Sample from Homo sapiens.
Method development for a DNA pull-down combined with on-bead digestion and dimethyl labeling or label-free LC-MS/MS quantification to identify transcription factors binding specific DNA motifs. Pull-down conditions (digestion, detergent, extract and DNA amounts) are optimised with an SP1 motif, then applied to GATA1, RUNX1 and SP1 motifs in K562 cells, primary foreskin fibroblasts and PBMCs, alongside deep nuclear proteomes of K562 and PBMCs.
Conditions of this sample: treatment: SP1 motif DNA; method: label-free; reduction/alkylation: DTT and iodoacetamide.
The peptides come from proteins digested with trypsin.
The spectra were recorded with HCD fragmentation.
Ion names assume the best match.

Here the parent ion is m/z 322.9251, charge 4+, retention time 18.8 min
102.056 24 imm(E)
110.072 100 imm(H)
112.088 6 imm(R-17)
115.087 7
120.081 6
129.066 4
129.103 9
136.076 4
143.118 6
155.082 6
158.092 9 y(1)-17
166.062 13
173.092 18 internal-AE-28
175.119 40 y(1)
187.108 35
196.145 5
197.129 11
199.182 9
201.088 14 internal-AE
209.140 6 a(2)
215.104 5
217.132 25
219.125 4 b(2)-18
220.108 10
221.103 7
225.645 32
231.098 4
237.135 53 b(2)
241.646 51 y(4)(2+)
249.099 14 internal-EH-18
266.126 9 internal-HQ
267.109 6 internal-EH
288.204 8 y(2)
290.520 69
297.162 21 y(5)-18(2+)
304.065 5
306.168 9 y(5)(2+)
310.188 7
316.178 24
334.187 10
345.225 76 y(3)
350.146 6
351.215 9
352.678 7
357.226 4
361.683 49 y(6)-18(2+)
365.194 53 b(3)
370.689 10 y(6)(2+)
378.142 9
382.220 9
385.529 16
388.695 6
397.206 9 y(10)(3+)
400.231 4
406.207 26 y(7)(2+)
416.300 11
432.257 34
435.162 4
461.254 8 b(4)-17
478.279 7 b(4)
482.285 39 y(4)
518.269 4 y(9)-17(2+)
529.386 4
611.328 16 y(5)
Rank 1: VHQIAEEHGLR
Confidence: 0.99
Error: +2.3 ppm
Protein match: DNA-binding protein SMUBP-2 (IGHMBP2, P38935)
Protein positions: 758-768